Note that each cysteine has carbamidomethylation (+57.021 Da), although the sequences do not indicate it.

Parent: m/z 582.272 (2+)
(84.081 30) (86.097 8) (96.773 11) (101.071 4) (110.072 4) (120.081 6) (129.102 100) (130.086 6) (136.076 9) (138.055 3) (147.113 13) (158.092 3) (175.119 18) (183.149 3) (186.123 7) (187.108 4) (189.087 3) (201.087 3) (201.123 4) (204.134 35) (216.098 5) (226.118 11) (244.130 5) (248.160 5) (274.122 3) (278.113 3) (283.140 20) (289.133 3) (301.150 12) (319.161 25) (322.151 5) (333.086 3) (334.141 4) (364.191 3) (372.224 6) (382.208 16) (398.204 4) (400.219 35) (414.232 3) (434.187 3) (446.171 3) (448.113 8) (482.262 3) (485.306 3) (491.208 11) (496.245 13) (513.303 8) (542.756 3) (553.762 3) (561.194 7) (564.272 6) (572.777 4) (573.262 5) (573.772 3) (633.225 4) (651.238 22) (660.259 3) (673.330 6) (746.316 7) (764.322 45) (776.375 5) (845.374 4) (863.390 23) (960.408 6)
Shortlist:
1. GDKVLCGDN(deam)GK, very high, 99%
PTMs: deamidation on N9
Chemical formula: C46H78N14O19S
Calculated monoisotopic mass: 1162.5288 Da
Observed mass: 1162.529 Da
Order not shown by the fragments: none
Peaks accounted for:
* 84.081 = K-NH3 immonium
* 86.097 = L/I immonium
* 129.102 = y1-H2O
* 130.086 = y1-NH3
* 147.113 = y1
* 186.123 = y2-H2O
* 187.108 = y2-NH3
* 204.134 = y2
* 244.130 = int(DK)
* 274.122 = int(LC)
* 283.140 = b3-H2O
* 301.150 = b3
* 319.161 = y3
* 333.086 = int(CGD)
* 372.224 = a4
* 382.208 = b4-H2O
* 400.219 = b4
* 434.187 = y4
* 446.171 = int(LCGD)
* 448.113 = int(CGDN(deam))
* 485.306 = a5
* 491.208 = y5
* 496.245 = y9++
* 513.303 = b5
* 553.762 = y10++
* 573.262 = precursor-H2O++
* 633.225 = y6-H2O
* 651.238 = y6
* 673.330 = b6
* 746.316 = y7-H2O
* 764.322 = y7
* 845.374 = b8
* 863.390 = y8
* 960.408 = b9

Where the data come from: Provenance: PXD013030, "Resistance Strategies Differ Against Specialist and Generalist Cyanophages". Conditions of this sample: organism: Synechococcus; treatment: cyanophage infection. The protease here was trypsin. Spectra from Q Exactive, fragmentation method HCD.